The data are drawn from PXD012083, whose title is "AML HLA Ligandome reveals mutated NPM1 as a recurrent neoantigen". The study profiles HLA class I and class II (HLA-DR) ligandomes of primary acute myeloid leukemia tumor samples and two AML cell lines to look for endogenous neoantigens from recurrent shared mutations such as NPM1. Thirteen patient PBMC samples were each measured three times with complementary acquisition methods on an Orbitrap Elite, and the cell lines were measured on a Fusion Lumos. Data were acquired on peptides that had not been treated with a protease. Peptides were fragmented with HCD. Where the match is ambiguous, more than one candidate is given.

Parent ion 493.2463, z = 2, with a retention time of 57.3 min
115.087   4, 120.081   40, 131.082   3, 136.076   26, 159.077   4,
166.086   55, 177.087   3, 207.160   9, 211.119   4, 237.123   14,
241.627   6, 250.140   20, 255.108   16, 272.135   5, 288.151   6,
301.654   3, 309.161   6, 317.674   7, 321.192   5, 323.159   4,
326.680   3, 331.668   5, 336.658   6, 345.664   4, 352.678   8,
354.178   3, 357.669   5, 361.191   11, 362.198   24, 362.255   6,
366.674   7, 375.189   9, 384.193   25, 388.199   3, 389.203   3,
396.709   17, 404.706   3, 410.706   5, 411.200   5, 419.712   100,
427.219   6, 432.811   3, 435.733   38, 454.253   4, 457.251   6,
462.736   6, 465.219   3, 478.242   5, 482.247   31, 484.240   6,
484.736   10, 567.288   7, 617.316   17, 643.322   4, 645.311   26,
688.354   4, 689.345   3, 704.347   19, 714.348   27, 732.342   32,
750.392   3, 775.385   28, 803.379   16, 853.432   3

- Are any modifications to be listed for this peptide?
  None to report.

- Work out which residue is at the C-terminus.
  Phenylalanine (F).

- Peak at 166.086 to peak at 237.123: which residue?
  The peaks are 71.037 apart, matching alanine (A) with residue mass 71.037.

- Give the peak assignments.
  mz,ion
166.086,y1+
237.123,y2+
643.322,y5+
435.733,y7++
272.135,b2+
250.140,b4++
331.668,b5++
375.189,b6++
410.706,b7++
853.432,y7-NH3+
427.219,y7-NH3++
255.108,b2-NH3+
482.247,b4-NH3+
241.627,b4-NH3++
645.311,b5-NH3+
323.159,b5-NH3++
732.342,b6-NH3+
366.674,b6-NH3++
803.379,b7-NH3+
484.240,precursor-H2O++
484.736,precursor-NH3++
131.082,int(SA-CO)
159.077,int(SA)
478.242,int(ARYS)
120.081,F immonium
136.076,Y immonium

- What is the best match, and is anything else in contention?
  DRARYSAF (0.99)

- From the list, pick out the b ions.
  b2, b4, b5, b6 and b7.

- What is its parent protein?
  RNA-binding protein 4B (RBM4B, Q9BQ04), residues 352 to 359; the same sequence is also encoded elsewhere (other genes: 1).